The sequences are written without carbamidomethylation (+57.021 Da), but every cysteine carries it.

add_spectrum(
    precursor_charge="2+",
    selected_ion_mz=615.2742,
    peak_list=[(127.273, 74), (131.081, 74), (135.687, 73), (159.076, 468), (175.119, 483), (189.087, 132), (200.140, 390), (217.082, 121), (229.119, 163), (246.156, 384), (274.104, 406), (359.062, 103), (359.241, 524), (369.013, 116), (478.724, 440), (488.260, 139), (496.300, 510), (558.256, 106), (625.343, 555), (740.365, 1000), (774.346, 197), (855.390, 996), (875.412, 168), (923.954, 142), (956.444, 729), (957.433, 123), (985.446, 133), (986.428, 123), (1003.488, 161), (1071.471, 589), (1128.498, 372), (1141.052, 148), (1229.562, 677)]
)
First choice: TGDTDDEHLAR (very high)
Elemental formula: C48H76N16O22
Monoisotopic mass: 1228.5320 Da
Precursor mass error: +1.5 ppm
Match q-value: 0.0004
Organism: Trichoplusia ni
Precursor neutral mass: 1228.534 Da
Termini: one end was not made by the enzyme
Residues the ladder does not order: none
Interpreted peaks: y1 +R at 175.12; y2 +A at 246.16; y3 +L at 359.24; y4 +H at 496.30; y5 +E at 625.34; y6 +D at 740.37; y7 +D at 855.39; y8 +T at 956.44; y8++ at 478.72; y9 +D at 1071.47; y10 +G at 1128.50; b2 +TG at 159.08; b3 +D at 274.10; a2 at 131.08; internal-DT-CO at 189.09; internal-DT at 217.08

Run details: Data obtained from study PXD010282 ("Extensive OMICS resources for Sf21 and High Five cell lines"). The study covers Spodoptera frugiperda and Trichoplusia ni. Experimental condition: strain: High Five; material: cells; extract: tryptic peptides, high pH reversed-phase prefractionated; method: MaxQuant Andromeda peak list, HCD FTMS. Peptides were produced with trypsin as the protease. Fragment peaks have been charge-reduced to 1+ wherever their charge could be determined.